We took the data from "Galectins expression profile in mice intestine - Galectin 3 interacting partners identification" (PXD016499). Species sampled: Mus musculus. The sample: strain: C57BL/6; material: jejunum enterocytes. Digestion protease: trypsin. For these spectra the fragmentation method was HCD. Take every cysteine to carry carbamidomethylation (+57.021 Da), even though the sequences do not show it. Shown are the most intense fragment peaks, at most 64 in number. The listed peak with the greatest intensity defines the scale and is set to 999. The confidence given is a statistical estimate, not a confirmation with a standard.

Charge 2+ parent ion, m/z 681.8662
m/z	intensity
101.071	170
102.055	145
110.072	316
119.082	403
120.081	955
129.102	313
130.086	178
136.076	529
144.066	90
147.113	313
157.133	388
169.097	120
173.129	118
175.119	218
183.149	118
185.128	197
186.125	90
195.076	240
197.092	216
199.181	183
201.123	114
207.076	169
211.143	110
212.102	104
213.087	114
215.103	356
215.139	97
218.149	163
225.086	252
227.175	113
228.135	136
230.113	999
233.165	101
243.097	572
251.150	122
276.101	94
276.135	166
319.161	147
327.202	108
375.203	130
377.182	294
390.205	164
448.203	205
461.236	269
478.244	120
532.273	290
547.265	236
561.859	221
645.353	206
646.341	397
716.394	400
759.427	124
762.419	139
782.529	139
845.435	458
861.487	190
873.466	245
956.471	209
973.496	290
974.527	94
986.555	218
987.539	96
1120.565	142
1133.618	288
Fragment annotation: imm(Q) 101.071; imm(F) 120.081; y1-H2O 129.102; y1-NH3 130.086; y1 147.113; y2-NH3 201.123; b2-H2O 212.102; b2-NH3 213.087; y2 218.149; b2 230.113; int(NIV) 327.202; int(FLN) 375.203; b3 377.182; y4 448.203; y6 646.341; y7 759.427; y8 873.466; y9 986.555; y10 1133.618
Ranked matches: {"TQFLNIVVDDAK": "99%"}
Mods: none
Formula: C61H99N15O20
Monoisotopic mass: 1361.7191 Da
Cleavages seen: 8 of 11
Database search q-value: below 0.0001
Protein match: Interferon gamma inducible protein 47 (Ifi47, Q99M59)
Residues: 397-408
Precursor neutral mass: 1361.718 Da
Order taken from the database: T1-Q2